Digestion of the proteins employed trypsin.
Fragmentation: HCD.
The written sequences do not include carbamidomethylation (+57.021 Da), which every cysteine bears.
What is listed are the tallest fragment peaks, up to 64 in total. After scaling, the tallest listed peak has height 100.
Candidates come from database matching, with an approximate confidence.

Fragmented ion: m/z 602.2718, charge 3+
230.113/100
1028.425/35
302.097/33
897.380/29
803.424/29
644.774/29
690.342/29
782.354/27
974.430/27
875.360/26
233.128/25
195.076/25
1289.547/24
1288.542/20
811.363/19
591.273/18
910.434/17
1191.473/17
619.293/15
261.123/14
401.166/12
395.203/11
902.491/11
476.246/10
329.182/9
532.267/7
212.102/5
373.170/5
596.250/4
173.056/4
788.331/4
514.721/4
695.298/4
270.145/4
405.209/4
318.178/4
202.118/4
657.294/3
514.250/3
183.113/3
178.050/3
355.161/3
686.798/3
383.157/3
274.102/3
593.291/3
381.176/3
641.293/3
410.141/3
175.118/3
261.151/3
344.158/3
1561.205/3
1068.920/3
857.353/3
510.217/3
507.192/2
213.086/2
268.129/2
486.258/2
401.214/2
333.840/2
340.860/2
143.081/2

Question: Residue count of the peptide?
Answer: Number of residues: 15.

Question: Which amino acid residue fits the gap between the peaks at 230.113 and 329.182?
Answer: Here the gap is 99.069, a match for valine (V) with its residue mass of 99.068.

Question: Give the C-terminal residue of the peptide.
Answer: Arginine, written R.

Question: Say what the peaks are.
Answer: y1 175.118 | a2 202.118 | b2-H2O 212.102 | b2-NH3 213.086 | b2 230.113 | internal-PY-CO 233.128 | internal-PY 261.123 | b3 329.182 | y3 395.203 | internal-YMD 410.141 | internal-PYMD 507.192 | y4-H2O 514.250 | y8 2+ 514.721 | y4 532.267 | y9 2+ 596.250 | y5 619.293 | y10 2+ 644.774 | y11 2+ 695.298 | y6 782.354 | y7 897.380 | y8 1028.425 | y9 1191.473 | y10 1288.542 | y10 iso1 1289.547

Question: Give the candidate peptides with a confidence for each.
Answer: TQVSTPYMDYSHGYR (prob. 99%)

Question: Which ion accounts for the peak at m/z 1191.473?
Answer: Peak m/z 1191.473 -> y9: the last 9 residues (YMDYSHGYR), charge 1+.

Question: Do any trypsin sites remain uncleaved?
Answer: No.